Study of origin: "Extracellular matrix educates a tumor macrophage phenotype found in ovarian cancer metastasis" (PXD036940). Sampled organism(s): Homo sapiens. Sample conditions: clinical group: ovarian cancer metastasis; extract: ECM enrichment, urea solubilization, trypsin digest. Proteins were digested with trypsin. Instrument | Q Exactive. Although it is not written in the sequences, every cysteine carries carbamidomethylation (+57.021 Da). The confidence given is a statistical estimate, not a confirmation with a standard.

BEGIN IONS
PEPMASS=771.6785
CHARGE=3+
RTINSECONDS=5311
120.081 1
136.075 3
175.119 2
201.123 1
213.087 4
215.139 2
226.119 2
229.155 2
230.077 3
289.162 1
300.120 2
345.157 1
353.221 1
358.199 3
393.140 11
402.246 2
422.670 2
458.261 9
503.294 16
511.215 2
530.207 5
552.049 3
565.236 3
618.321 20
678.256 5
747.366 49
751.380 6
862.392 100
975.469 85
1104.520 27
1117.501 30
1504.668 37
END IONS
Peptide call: NDYATMLPDSTEIDQ[Deamidated]DTINR (high, 99%)
Modifications: deamidation on Q15
Elemental formula: C95H149N25O40S
Bonds covered: 12 of 19
Species: Homo sapiens
Stretches of unproven order: N1-D2, A4-L7, P8-T11
Annotated peaks:
136.075 → imm Y
175.119 → y1+
213.087 → internal PD
215.139 → internal TI
230.077 → b2+
289.162 → y2+
300.120 → internal PDS
393.140 → b3+
402.246 → y3+
503.294 → y4+
530.207 → internal PDSTE
618.321 → y5+
678.256 → b6-H2O+
747.366 → y6+
862.392 → y7+
975.469 → y8+
1104.520 → y9+
1504.668 → y13+